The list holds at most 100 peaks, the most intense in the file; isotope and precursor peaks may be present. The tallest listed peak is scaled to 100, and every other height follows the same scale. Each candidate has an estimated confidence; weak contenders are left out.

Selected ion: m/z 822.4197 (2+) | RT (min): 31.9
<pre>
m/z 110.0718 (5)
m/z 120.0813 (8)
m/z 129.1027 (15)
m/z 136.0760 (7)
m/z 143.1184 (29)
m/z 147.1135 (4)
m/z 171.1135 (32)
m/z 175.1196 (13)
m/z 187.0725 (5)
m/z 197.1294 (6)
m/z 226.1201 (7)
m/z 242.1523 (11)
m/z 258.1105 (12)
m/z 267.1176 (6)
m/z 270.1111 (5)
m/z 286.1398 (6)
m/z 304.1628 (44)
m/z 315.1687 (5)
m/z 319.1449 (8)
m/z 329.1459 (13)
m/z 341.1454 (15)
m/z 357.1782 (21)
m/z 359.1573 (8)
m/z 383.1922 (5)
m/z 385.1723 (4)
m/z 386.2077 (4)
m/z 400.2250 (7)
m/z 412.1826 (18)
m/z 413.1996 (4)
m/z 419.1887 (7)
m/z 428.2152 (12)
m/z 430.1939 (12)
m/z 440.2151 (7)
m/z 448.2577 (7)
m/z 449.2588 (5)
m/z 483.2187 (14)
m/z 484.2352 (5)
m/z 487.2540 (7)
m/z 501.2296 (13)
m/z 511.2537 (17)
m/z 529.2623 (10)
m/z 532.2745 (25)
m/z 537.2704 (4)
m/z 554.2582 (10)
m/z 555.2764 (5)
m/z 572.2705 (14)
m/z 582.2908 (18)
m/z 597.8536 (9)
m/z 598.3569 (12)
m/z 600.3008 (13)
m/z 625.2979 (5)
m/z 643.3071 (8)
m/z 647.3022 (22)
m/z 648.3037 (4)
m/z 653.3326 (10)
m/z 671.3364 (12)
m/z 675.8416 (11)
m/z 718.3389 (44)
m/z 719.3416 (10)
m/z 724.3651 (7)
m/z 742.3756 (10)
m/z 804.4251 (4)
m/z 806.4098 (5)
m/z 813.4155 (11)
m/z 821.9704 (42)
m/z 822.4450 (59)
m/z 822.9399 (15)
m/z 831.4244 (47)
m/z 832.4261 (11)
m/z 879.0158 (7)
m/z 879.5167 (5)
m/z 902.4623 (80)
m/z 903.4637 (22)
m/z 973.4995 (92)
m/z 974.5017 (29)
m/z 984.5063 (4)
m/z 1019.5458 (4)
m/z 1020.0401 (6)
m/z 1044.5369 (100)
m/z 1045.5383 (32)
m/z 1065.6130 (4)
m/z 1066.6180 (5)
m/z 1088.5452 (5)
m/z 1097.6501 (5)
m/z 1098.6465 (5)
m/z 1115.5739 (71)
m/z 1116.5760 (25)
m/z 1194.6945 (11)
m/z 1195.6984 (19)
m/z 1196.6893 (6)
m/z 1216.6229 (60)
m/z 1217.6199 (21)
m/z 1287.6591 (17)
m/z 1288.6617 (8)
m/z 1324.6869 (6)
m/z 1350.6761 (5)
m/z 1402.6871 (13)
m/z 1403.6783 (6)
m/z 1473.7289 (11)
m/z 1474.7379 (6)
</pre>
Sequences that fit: {"AVADATAAAALADIDER": "99%"}
Chemical formula: C68H114N20O27 | Precursor mass error: +5.2 ppm | Backbone bonds with an ion: 15 of 16 | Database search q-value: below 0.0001 | Precursor neutral mass: 1642.825 Da
Assigned peaks: y1 at 175.1196 | y2 at 304.1628 | y3 at 419.1887 | y4 at 532.2745 | y5 at 647.3022 | y6 at 718.3389 | y7 at 831.4244 | y8 at 902.4623 | y9 at 973.4995 | y9++ at 487.2540 | y10 at 1044.5369 | y11 at 1115.5739 | y12 at 1216.6229 | y13 at 1287.6591 | y14 at 1402.6871 | y15 at 1473.7289 | b2 at 171.1135 | b3 at 242.1523 | b4 at 357.1782 | b5 at 428.2152 | b6 at 529.2623 | b7 at 600.3008 | b8 at 671.3364 | b9 at 742.3756 | b10 at 813.4155 | b6-H2O at 511.2537 | b7-H2O at 582.2908 | b8-H2O at 653.3326 | b9-H2O at 724.3651 | a2 at 143.1184 | int AD at 187.0725 | int ADA at 258.1105 | int VAD at 286.1398 | int ATAA at 315.1687 | int ADAT at 359.1573 | y5 M+1 at 648.3037 | y6 M+1 at 719.3416 | y7 M+1 at 832.4261 | y8 M+1 at 903.4637 | y9 M+1 at 974.5017 | y10 M+1 at 1045.5383 | y11 M+1 at 1116.5760 | y12 M+1 at 1217.6199 | y13 M+1 at 1288.6617 | y14 M+1 at 1403.6783 | y15 M+1 at 1474.7379

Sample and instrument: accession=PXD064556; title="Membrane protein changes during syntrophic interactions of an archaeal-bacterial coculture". Species in the dataset: Nitratidesulfovibrio vulgaris str. Hildenborough and Methanococcus maripaludis S2. Sample conditions: material: whole cells; medium: CCMA medium, anaerobic, 37 °C; time: stationary phase. The enzyme used for digestion was trypsin. Instrument = Orbitrap Exploris 480; fragmentation = HCD.